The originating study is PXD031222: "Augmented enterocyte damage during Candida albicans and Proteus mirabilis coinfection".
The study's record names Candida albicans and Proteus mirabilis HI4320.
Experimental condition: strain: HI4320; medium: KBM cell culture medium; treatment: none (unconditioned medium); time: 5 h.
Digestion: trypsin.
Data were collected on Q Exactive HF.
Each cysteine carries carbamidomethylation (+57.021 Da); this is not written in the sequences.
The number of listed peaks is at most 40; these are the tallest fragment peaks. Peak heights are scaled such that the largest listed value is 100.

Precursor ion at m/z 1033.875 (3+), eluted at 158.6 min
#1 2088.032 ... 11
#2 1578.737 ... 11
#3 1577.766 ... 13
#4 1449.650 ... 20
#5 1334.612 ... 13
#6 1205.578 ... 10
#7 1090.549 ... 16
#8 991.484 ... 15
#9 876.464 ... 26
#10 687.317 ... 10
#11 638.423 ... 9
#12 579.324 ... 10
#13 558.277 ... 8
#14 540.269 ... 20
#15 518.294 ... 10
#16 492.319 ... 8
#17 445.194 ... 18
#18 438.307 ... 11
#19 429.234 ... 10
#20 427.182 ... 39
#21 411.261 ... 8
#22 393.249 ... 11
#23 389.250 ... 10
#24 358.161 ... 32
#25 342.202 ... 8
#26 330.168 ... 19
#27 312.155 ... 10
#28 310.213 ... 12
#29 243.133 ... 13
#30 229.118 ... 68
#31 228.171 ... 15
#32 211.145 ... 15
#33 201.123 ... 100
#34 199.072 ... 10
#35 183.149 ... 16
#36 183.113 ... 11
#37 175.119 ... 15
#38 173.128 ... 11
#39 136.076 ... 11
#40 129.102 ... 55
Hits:
  DLESIEVVKPIVTVKDEDVDNMLETLR 99%
Elemental formula: C134H227N33O48S | Monoisotopic mass: 3098.6057 Da | Cleavages seen: 15 of 26 | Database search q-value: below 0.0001 | Measured neutral mass: 3098.603 Da | Order taken from the database: D1-L2, V7-V14, N21-L23, T25-L26
Marked peaks:
#1 2088.032 ... 11 ?
#2 1578.737 ... 11 ?
#3 1577.766 ... 13 y(13)
#4 1449.650 ... 20 y(12)
#5 1334.612 ... 13 y(11)
#6 1205.578 ... 10 y(10)
#7 1090.549 ... 16 y(9)
#8 991.484 ... 15 y(8)
#9 876.464 ... 26 y(7)
#10 687.317 ... 10 b(6)
#11 638.423 ... 9 int(PIVTVK)
#12 579.324 ... 10 ?
#13 558.277 ... 8 b(5)
#14 540.269 ... 20 b(5)-H2O
#15 518.294 ... 10 y(4)
#16 492.319 ... 8 ?
#17 445.194 ... 18 b(4)
#18 438.307 ... 11 int(VKPI)
#19 429.234 ... 10 int(SIEV)
#20 427.182 ... 39 b(4)-H2O
#21 411.261 ... 8 int(PIVT)
#22 393.249 ... 11 ?
#23 389.250 ... 10 y(3)
#24 358.161 ... 32 b(3)
#25 342.202 ... 8 int(IEV)
#26 330.168 ... 19 a(3)
#27 312.155 ... 10 ?
#28 310.213 ... 12 int(PIV)
#29 243.133 ... 13 int(LE)
#30 229.118 ... 68 b(2)
#31 228.171 ... 15 int(VK)
#32 211.145 ... 15 int(PI)
#33 201.123 ... 100 a(2)
#34 199.072 ... 10 ?
#35 183.149 ... 16 int(PI-CO)
#36 183.113 ... 11 ?
#37 175.119 ... 15 y(1)
#38 173.128 ... 11 ?
#39 136.076 ... 11 ?
#40 129.102 ... 55 ?